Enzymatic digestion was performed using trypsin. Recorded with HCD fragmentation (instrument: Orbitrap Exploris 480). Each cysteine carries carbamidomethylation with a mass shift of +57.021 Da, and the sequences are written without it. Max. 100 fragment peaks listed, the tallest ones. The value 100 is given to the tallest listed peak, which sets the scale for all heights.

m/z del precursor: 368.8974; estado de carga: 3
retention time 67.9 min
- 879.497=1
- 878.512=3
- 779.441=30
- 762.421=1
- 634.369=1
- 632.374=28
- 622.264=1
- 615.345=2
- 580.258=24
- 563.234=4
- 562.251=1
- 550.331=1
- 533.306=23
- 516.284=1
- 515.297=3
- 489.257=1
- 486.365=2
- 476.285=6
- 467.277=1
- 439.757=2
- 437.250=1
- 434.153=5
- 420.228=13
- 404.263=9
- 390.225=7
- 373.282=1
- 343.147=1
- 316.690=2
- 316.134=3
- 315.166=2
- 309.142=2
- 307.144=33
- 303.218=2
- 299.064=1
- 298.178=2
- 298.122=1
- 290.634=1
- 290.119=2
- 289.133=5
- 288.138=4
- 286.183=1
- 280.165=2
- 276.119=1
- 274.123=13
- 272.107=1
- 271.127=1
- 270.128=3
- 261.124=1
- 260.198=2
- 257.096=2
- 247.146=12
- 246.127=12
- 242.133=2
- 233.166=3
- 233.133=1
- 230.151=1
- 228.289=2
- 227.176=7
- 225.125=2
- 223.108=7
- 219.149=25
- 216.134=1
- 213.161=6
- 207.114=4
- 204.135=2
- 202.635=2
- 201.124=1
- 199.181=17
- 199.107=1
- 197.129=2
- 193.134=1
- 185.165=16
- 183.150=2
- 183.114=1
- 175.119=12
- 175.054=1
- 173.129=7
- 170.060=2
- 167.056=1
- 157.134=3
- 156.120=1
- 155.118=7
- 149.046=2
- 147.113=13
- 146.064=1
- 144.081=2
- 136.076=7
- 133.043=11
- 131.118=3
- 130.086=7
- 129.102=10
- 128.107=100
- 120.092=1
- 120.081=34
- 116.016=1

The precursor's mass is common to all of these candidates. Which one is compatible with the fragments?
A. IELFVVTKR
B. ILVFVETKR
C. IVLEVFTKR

B: ILVFVETKR.

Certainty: 99%
Peak annotations:
120.081 Imm-F
175.119 y_1
199.181 a_2
202.635 y_3++
227.176 b_2
303.218 y_2
316.690 y_5++
390.225 y_6++
404.263 y_3
439.757 y_7++
515.297 y_4-H2O
516.284 y_4-NH3
533.306 y_4
615.345 y_5-NH3
632.374 y_5
762.421 y_6-NH3
779.441 y_6
878.512 y_7